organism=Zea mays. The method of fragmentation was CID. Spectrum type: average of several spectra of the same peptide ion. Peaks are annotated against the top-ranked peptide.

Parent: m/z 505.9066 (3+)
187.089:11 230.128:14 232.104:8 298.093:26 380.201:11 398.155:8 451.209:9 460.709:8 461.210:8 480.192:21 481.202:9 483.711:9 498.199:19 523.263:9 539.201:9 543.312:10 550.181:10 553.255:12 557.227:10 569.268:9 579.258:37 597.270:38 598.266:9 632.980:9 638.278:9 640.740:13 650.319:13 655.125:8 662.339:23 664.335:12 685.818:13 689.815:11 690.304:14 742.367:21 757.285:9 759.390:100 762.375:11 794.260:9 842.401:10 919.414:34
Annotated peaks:
ion	m/z
y5+	662.34
y6+ +P	759.39
y6++	380.20
y7+ +C[Carbamidomethyl]	919.41
y11++	689.82
b2+ +HC[Carbamidomethyl]	298.09
b4+ +VT	498.20
b5+ +V	597.27
b6+ +C[Carbamidomethyl]	757.29
y6-NH3+	742.37
b4-H2O+	480.19
b5-H2O+	579.26
a5+	569.27
b4-H2O+ 13C	481.20
b5+ 13C	598.27
Best match: HC[Carbamidomethyl]VTVC[Carbamidomethyl]PMRPMK
Match probability: 99%
Monoisotopic mass: 1514.6979 Da
Intensity explained: 60%
Bonds covered: 6 of 11